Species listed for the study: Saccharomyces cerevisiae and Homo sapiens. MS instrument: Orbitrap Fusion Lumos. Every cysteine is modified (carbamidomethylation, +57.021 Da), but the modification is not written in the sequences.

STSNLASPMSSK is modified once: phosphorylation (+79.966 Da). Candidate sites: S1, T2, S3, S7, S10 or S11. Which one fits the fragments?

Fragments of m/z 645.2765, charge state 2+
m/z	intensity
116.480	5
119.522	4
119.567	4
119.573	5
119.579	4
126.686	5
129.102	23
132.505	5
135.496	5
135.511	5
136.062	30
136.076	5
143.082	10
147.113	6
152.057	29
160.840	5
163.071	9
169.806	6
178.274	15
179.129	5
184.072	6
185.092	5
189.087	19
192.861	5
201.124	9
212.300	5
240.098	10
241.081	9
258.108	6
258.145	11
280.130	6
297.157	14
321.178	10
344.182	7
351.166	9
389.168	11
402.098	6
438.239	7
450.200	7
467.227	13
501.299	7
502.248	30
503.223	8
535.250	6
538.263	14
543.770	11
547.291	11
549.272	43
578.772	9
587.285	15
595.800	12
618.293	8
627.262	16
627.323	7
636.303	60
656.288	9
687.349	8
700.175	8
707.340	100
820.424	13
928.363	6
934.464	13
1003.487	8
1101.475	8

Assigned site S3: STS[+79.9663]NLASPMSSK. The fragment evidence, b2 at 189.087 and y10 at 1101.475, agrees with S3 but not with T2. The modification must be on S3, not on S1, to fit b2 at 189.087 and y10 at 1101.475. y6 at 636.303, y7 at 707.340 and y9 at 934.464 can be explained by S3 but not by S7.

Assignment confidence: very high, 98%
Fragment matches:
| m/z | ion |
|---|---|
| 147.11 | y1 |
| 321.18 | y3 |
| 549.27 | y5 |
| 636.30 | y6 |
| 707.34 | y7 |
| 820.42 | y8 |
| 934.46 | y9 |
| 1101.48 | y10 |
| 189.09 | b2 |
| 129.10 | y1-H2O |
| 618.29 | y6-H2O |
| 1003.49 | y10-H3PO4 |
| 502.25 | y10-H3PO4^2 |
| 258.11 | b3-H3PO4 |
| 185.09 | internal-SP |